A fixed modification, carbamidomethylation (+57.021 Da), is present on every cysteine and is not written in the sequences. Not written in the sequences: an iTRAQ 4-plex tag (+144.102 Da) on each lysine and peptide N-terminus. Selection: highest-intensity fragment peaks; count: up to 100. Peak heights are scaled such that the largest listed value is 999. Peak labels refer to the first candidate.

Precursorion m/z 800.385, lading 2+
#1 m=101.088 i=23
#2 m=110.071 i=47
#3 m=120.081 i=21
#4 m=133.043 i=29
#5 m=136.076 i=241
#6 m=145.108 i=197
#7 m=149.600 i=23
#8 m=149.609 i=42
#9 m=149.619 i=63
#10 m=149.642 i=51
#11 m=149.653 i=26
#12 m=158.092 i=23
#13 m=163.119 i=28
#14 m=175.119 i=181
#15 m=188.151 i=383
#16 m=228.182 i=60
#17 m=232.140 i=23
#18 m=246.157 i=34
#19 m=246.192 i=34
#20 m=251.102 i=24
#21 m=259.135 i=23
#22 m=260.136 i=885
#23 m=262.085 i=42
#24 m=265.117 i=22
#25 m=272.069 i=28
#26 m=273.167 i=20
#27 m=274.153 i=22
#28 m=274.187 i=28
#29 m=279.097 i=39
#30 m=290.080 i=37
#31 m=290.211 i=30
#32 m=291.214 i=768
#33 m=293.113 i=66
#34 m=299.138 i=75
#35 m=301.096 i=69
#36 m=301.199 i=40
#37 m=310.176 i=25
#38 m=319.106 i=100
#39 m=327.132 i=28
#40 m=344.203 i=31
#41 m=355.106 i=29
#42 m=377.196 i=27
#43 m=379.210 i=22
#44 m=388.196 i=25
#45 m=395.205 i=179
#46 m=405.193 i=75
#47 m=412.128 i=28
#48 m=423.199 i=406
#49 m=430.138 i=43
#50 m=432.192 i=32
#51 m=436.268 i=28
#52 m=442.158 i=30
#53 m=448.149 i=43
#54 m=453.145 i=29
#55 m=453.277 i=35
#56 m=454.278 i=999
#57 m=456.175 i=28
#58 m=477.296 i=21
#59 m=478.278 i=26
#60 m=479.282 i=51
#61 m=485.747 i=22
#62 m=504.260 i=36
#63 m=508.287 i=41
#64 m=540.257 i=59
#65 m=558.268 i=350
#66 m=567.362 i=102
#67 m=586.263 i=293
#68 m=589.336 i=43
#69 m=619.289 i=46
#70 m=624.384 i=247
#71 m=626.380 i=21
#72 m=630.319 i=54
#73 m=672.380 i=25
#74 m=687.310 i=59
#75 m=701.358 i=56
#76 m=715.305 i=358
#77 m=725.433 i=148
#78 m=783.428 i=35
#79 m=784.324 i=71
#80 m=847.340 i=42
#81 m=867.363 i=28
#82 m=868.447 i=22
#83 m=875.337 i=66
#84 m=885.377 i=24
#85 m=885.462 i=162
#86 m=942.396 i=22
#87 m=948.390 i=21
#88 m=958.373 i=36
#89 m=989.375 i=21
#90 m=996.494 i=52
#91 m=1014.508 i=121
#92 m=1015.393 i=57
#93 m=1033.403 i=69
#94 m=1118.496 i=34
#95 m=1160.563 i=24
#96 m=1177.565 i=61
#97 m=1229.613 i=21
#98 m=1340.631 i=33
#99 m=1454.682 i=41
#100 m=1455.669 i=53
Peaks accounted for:
291.214: y1 +K
454.278: y2 +Y
567.362: y3 +I
624.384: y4 +G
725.433: y5 +T
885.462: y6 +C
1014.508: y7 +E
1177.565: y8 +Y
1340.631: y9 +Y
260.136: b1 +D
423.199: b2 +Y
586.263: b3 +Y
715.305: b4 +E
875.337: b5 +C
1033.403: b7 +TG
274.187: y1-NH3
436.268: y2-H2O
996.494: y7-H2O
405.193: b2-H2O
958.373: b6-H2O
1015.393: b7-H2O
232.140: a1
395.205: a2
558.268: a3
687.310: a4
847.340: a5
262.085: internal CT
265.117: internal YE-CO
272.069: internal EC-H2O
290.080: internal EC
293.113: internal YE
299.138: internal YY-CO
301.096: internal CTG-H2O
319.106: internal CTG
327.132: internal YY
432.192: internal CTGI
448.149: internal ECTG
453.145: internal YEC
456.175: internal YYE
133.043: immonium C(cam)
136.076: immonium Y
145.108: tag ion
Putative peptide: DYYECTGIYK (confidence 0.99)
Modifications: only the fixed ones
Chemical formula: C67[13C]6H106N14[15N]2O22S
Intensity explained: 73%
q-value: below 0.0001
Order taken from the database: none

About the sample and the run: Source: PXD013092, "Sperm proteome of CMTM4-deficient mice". The sample material stems from Mus musculus. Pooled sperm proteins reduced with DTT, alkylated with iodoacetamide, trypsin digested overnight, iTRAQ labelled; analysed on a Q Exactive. The digesting enzyme was trypsin. Tandem mass spectra were obtained on Q Exactive.